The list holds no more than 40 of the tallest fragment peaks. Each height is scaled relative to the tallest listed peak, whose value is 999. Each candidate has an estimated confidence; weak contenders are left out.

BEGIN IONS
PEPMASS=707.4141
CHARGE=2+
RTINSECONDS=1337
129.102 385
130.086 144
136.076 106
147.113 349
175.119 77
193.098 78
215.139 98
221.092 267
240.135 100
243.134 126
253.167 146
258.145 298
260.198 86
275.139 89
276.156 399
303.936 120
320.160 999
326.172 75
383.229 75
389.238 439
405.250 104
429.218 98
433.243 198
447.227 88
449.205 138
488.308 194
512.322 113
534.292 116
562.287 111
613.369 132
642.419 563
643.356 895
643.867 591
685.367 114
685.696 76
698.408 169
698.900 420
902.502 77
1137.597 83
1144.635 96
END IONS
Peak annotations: y1-H2O (129.102) | y1-NH3 (130.086) | y1 (147.113) | b2-NH3 (253.167) | y2 (260.198) | b4 (512.322) | precursor-H2O++ (698.408) | precursor-NH3++ (698.900) | y9 (902.502) | b11-NH3 (1137.597) | y11 (1144.635)
Call: IRIEGTRGEAALK (90%)
Modifications: none
Chemical formula: C60H108N20O19
Mass error: +2.6 ppm
Cleavages seen: 4 of 12
Species: Mus musculus
Neutral mass: 1412.814 Da
Order not fixed by the main ion series: I1-R2, I3-E4, G5-A11

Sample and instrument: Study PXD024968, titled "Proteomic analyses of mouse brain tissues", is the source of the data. Source species: Mus musculus. The protease here was trypsin. Acquisition: HCD on Q Exactive HF.